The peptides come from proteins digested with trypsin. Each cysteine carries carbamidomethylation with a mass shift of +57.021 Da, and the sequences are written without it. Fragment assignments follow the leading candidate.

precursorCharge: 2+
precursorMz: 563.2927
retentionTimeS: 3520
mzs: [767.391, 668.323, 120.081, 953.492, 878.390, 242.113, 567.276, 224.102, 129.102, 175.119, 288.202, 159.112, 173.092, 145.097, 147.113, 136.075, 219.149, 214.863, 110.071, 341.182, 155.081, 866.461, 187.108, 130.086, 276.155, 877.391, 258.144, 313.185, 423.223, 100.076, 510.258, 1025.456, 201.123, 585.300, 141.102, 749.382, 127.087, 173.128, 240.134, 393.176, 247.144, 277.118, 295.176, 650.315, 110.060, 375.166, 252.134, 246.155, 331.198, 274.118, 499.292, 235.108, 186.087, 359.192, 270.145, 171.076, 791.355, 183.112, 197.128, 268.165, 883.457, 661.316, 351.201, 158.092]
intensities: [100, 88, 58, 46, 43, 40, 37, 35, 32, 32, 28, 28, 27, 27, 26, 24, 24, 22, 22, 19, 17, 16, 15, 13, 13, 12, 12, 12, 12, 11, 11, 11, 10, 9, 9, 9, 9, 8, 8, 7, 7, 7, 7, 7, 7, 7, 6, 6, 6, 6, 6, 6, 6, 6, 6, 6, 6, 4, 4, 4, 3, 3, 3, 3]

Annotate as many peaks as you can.
y1 +K = 147.113; y2 +E = 276.155; y3 +F = 423.223; y4 +S = 510.258; y5 +G = 567.276; y6 +T = 668.323; y7 +V = 767.391; y8 +V = 866.461; y9 +S = 953.492; b2 +AT = 173.092; b4 +SV = 359.192; y1-H2O = 129.102; y1-NH3 = 130.086; y2-H2O = 258.144; y6-H2O = 650.315; y7-H2O = 749.382; b2-H2O = 155.081; b3-H2O = 242.113; b4-H2O = 341.182; a2 = 145.097; a4 = 331.198; int SV-CO = 159.112; int VT-CO = 173.128; int VT-H2O = 183.112; int SV = 187.108; int VT = 201.123; int SF = 235.108; int FE = 277.118; int TGSF = 393.176; imm F = 120.081

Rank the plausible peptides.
{"ATSVVTGSFEK": "99%"}

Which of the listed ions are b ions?
b2 and b4.